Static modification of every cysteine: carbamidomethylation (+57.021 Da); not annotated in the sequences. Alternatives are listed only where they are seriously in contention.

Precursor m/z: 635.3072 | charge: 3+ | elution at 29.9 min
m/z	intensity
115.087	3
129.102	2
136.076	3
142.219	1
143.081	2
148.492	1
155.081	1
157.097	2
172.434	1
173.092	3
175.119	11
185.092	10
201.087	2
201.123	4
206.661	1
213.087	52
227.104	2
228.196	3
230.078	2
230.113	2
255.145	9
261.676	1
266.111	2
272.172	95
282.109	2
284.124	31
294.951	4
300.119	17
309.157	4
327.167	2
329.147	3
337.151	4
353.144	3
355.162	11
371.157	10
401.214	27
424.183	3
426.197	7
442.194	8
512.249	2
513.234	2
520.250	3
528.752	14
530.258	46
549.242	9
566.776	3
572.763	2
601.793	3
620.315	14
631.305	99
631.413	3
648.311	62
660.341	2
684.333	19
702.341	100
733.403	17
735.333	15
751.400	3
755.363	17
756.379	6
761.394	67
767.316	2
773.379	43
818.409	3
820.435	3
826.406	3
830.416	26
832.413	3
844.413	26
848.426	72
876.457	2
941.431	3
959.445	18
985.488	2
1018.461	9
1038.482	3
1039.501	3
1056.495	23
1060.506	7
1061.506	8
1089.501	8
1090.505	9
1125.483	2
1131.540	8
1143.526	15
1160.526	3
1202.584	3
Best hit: YRDNVISPDAAATEEPR (confident, 99%)
Calculated monoisotopic mass: 1902.9072 Da; Backbone bonds with an ion: 13 of 16; Species: Homo sapiens; Measured neutral mass: 1902.900 Da; Residues whose order the peaks leave open: Y1-N4
Annotation:
- 115.087: int. AA-CO
- 136.076: Imm-Y
- 143.081: int. AA
- 155.081: int. AT-H2O
- 157.097: int. SP-CO
- 173.092: int. AT
- 175.119: y1
- 185.092: int. SP
- 201.123: int. IS
- 213.087: int. PD
- 227.104: int. EP
- 230.078: int. DN
- 255.145: y2-NH3
- 272.172: y2
- 282.109: int. SPD-H2O
- 284.124: int. PDA
- 300.119: int. SPD
- 329.147: int. DNV
- 355.162: int. PDAA
- 371.157: int. SPDA
- 401.214: y3
- 426.197: int. PDAAA
- 512.249: y4-H2O
- 513.234: y4-NH3
- 528.752: y10^2+
- 530.258: y4
- 549.242: b4
- 601.793: b11^2+
- 620.315: a5
- 631.305: y5
- 648.311: b5
- 684.333: y6-H2O
- 702.341: y6
- 733.403: a6
- 755.363: y7-H2O
- 761.394: b6
- 773.379: y7
- 820.435: a7
- 826.406: y8-H2O
- 830.416: b7-H2O
- 844.413: y8
- 848.426: b7
- 941.431: y9-H2O
- 959.445: y9
- 1038.482: y10-H2O
- 1056.495: y10
- 1060.506: b9
- 1061.506: b9 iso1
- 1131.540: b10
- 1143.526: y11
- 1202.584: b11

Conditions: Sample origin: Homo sapiens. Ion dissociation was performed by HCD.